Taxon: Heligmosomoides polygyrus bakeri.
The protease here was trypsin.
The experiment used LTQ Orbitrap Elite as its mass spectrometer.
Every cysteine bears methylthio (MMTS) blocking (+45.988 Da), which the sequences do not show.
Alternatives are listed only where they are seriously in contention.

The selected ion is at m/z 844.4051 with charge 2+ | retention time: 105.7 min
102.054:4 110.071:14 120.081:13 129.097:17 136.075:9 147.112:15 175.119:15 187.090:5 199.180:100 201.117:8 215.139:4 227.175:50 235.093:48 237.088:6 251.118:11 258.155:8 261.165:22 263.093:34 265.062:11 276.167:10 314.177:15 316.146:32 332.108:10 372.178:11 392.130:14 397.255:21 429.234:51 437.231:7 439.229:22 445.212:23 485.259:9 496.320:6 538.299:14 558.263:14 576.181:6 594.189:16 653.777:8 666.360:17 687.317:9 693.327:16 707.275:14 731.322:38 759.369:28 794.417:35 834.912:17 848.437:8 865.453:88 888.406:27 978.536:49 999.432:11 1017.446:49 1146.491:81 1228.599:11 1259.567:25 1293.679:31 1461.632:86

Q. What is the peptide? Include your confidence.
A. LISDIEEECGGVHIK
Confidence: 0.99

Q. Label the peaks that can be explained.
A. 147.112 y1, 397.255 y3, 496.320 y4, 759.369 y7, 888.406 y8, 1017.446 y9, 1146.491 y10, 1259.567 y11, 1461.632 y13, 731.322 y13++, 227.175 b2, 429.234 b4, 999.432 y9-H2O, 199.180 a2, 372.178 internal IEE, 102.054 imm E, 110.071 imm H

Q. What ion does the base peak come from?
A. Peak m/z 199.180 -> a2: the first 2 residues (LI), charge 1+, minus CO.

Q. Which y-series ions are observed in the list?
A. y1, y3, y4, y7, y8, y9, y10, y11 and y13.